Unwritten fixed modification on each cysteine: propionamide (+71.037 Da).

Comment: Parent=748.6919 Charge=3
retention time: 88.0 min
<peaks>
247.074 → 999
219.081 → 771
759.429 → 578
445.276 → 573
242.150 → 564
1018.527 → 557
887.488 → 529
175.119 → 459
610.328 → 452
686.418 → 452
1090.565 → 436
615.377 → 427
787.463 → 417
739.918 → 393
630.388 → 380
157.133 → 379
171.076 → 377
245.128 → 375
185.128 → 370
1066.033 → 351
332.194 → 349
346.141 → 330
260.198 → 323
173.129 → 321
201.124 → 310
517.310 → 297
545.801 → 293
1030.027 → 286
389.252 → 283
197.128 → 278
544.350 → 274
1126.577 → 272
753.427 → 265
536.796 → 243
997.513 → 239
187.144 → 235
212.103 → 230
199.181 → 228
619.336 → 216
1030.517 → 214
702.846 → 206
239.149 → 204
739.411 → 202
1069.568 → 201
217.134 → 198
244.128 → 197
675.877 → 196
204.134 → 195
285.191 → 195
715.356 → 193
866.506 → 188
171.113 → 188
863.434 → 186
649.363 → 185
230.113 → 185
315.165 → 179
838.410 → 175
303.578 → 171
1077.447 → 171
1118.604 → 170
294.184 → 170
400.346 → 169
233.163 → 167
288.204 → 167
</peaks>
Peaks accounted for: 204.134 y2, 219.081 a2, 242.150 internal-AAV, 244.128 internal-TAA, 247.074 b2, 315.165 y3-NH3, 332.194 y3, 346.141 b3, 445.276 y4, 536.796 y11-H2O++, 544.350 y5, 545.801 y11++, 615.377 y6, 686.418 y7, 787.463 y8, 1090.565 y11
Candidate: DMVTQFMETADSTTAAVLQGK (99%)
Mass error: +4.0 ppm
Bonds covered: 10 of 20
Protein match: Microtubule actin crosslinking factor 1 (MACF1, A0AAA9T0L5)
Protein positions: 4171-4191
Protein's organism: Bos taurus
Precursor neutral mass: 2243.054 Da
Order not shown by the fragments: D1-M2, T4-A10, D11-T13, G20-K21

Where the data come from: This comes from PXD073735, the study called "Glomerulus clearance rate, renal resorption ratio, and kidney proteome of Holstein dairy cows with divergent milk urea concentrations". Species sampled: Bos taurus. Sample conditions: strain: German Holstein; material: kidney cortex and medulla; medium: total mixed ration, 15% crude protein. Proteins were proteolysed with trypsin. The mass spectrometer used for acquisition was Q Exactive HF.